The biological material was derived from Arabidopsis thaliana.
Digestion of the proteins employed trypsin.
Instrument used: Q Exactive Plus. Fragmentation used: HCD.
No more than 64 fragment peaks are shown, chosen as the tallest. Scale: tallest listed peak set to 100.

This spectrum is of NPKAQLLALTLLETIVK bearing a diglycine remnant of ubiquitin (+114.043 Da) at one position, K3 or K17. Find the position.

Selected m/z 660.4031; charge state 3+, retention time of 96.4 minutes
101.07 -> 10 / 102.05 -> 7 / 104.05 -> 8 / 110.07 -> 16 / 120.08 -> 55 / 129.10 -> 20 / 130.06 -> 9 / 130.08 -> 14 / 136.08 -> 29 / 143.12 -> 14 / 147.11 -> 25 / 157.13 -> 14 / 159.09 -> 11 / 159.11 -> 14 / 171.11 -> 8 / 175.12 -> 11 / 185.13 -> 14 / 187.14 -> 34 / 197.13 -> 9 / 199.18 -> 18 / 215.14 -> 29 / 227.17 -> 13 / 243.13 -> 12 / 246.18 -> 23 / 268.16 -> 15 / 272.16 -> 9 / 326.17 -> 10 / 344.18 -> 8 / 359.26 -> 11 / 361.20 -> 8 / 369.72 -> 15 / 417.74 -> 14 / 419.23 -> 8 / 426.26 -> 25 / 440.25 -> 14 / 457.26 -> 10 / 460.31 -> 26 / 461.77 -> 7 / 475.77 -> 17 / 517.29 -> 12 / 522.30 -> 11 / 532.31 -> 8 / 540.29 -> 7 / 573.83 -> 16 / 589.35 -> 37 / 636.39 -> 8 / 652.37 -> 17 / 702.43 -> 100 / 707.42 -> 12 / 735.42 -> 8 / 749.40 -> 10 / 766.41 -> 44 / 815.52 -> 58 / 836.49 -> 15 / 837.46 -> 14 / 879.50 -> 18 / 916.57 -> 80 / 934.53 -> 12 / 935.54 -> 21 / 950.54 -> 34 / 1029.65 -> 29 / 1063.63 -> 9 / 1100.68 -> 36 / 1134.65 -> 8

The site is K3, that is, NPK(+114.04)AQLLALTLLETIVK. For y6 at 702.43, y7 at 815.52 and y8 at 916.57, K3 gives a match and placement on K17 gives none.

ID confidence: 0.99
Annotated peaks:
101.07 immonium Q
102.05 immonium E
129.10 y1-H2O
130.08 y1-NH3
147.11 y1
157.13 LA-CO internal
185.13 LA internal
187.14 LT-CO internal
197.13 LT-H2O internal
199.18 LL-CO internal
215.14 LT internal
227.17 LL internal
243.13 LE internal
246.18 y2
326.17 LET-H2O internal
344.18 LET internal
359.26 y3
440.25 b7^2+
457.26 TLLE internal
460.31 y4
475.77 b8^2+
532.31 b9^2+
573.83 b10-H2O^2+
589.35 y5
652.37 PK(+114.04)AQL internal
702.43 y6
766.41 b6
815.52 y7
879.50 b7
916.57 y8
950.54 b8
1029.65 y9
1063.63 b9
1100.68 y10